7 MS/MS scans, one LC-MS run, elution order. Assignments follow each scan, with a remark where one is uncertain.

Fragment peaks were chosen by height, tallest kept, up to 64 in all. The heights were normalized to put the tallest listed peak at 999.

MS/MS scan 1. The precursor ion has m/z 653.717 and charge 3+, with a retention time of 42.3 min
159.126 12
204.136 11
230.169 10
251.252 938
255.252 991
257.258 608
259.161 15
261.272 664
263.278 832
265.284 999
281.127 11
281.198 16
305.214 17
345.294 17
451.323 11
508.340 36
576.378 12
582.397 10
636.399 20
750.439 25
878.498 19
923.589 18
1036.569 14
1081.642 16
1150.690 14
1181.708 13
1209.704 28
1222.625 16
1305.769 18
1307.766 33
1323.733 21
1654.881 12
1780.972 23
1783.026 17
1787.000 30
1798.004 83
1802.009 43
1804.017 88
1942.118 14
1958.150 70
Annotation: {"y1 +K[TMTpro]": 451.323, "y2 +G": 508.340, "y3 +Q": 636.399, "y4 +N": 750.439, "y5 +Q": 878.498, "y7 +GT": 1036.569, "y9 +GE": 1222.625, "b3 +[TMTpro]-K[TMTpro]GE": 923.589, "b5 +GT": 1081.642, "b6 +Q": 1209.704, "b7 +N": 1323.733, "a6": 1181.708, "tag ion": 305.214}
Peptide candidates: {"[TMTpro]-K[TMTpro]GEGTQNQGK[TMTpro]": 0.90}

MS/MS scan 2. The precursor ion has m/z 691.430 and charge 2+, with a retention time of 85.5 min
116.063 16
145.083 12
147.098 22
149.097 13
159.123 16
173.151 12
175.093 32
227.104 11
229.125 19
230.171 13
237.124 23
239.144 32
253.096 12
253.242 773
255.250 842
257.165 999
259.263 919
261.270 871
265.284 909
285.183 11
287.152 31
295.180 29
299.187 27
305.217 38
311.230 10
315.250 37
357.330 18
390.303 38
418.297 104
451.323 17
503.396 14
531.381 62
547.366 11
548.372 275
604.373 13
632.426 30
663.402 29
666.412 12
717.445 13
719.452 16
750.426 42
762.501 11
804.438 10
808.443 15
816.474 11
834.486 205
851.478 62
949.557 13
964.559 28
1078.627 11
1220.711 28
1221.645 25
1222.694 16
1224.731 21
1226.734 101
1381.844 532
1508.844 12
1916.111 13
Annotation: {"y1 +K[TMTpro]": 451.323, "y2 +P": 548.372, "y3 +D": 663.402, "y4 +S": 750.426, "y5 +T": 851.478, "y6 +I": 964.559, "b1 +[TMTpro]-L": 418.297, "b2 +I": 531.381, "b3 +T": 632.426, "b4 +S": 719.452, "b5 +D": 834.486, "b5-H2O": 816.474, "a1": 390.303, "precursor": 1381.844}
Peptide candidates: {"[TMTpro]-LITSDPK[TMTpro]": 0.90}

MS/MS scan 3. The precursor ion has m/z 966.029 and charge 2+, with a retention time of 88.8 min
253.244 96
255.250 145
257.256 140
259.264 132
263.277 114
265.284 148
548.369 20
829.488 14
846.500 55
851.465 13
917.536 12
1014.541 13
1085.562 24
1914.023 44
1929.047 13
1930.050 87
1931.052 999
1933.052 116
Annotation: {"y2 +PK[TMTpro]": 548.369, "y5 +PNS": 846.500, "y6 +A": 917.536, "b6": 851.465, "b7 +Y": 1014.541, "b8 +A": 1085.562, "y5-NH3": 829.488, "precursor": 1931.052}
Peptide candidates: {"[TMTpro]-MTGSGIYAPNSPK[TMTpro]": 0.90}

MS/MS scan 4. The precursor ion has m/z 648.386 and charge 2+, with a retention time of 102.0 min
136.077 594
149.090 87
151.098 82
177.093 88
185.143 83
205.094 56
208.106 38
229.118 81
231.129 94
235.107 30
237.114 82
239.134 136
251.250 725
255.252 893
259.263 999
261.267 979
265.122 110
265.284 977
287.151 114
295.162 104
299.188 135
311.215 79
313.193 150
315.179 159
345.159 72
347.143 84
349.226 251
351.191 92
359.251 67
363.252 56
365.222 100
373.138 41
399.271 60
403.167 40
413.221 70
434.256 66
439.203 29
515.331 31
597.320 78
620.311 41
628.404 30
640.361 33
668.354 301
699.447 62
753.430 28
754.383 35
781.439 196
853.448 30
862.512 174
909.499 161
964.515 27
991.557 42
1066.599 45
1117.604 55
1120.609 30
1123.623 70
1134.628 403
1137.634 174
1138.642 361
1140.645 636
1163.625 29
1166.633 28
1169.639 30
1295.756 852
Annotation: {"y4": 515.331, "y5 +L": 628.404, "y6 +A": 699.447, "y7 +Y": 862.512, "b1 +[TMTpro]-E": 434.256, "b2 +Y": 597.320, "b3 +A": 668.354, "b4 +L": 781.439, "b5 +Q": 909.499, "a3": 640.361, "precursor": 1295.756, "immonium Y": 136.077}
Peptide candidates: {"[TMTpro]-EYALQVLR": 0.90}

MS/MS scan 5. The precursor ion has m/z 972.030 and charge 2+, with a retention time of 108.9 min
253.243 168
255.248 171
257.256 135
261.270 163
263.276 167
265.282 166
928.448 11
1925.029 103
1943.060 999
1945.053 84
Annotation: {"y5": 928.448, "precursor": 1943.060}
Peptide candidates: {"[TMTpro]-IVEVNGVC[Carbamidomethyl]MEGK[TMTpro]": 0.60}

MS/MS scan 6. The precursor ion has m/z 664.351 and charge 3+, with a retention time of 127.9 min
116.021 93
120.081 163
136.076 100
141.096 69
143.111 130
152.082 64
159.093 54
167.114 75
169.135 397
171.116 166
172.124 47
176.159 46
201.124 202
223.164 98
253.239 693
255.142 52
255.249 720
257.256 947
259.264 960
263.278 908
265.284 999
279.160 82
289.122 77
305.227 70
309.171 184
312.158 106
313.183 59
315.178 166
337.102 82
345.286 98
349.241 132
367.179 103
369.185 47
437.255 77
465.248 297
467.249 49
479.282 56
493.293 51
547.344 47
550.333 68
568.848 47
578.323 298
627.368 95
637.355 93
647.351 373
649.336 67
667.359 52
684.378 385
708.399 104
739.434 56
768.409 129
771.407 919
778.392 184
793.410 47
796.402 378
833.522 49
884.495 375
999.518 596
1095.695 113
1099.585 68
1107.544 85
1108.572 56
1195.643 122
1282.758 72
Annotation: {"y6": 627.368, "y7 +G": 684.378, "y8 +S": 771.407, "y9 +I": 884.495, "y10 +D": 999.518, "y12 +PV": 1195.643, "b1 +[TMTpro]-C[Carbamidomethyl]": 465.248, "b2 +I": 578.323, "b4 +SM": 796.402, "b7 +PVD": 1107.544, "y2-NH3": 255.142, "y4-NH3": 369.185, "y7-NH3": 667.359, "b3-H2O": 647.351, "b4-H2O": 778.392, "a1": 437.255, "a2": 550.333, "a3": 637.355, "a4": 768.409, "int PVD": 312.158}
Peptide candidates: {"[TMTpro]-C[Carbamidomethyl]ISMPVDISGLQGGPR": 0.99}

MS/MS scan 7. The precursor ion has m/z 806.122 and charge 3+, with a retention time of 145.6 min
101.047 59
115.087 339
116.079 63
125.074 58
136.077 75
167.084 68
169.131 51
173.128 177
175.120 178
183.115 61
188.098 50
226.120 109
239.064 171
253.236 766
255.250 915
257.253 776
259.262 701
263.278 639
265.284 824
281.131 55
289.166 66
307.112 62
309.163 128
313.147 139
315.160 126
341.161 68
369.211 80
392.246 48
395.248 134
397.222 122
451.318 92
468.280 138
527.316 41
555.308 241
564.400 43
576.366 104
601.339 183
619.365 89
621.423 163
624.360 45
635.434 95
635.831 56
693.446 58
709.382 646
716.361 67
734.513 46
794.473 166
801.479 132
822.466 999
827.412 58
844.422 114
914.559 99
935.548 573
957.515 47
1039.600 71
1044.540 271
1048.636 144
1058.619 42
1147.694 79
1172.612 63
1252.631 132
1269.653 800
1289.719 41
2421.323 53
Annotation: {"y1 +R": 175.120, "y5": 601.339, "y6 +D": 716.361, "y7 +Q": 844.422, "y8 +I": 957.515, "y9 +S": 1044.540, "y11 +PQ": 1269.653, "b1 +[TMTpro]-S": 392.246, "b2 +Y": 555.308, "b4 +PG": 709.382, "b5 +L": 822.466, "b6 +L": 935.548, "b7 +I": 1048.636, "b8 +V": 1147.694, "y11-NH3": 1252.631, "a2": 527.316, "a3": 624.360, "a5": 794.473, "int PQS": 313.147, "immonium Y": 136.077}
Peptide candidates: {"[TMTpro]-SYPGLLIVPQSIQDNALQR": 0.99}

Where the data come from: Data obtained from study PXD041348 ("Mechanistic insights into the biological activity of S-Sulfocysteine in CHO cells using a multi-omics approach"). The sample is from Cricetulus griseus. The digest was prepared with trypsin. Acquisition instrument: timsTOF Pro.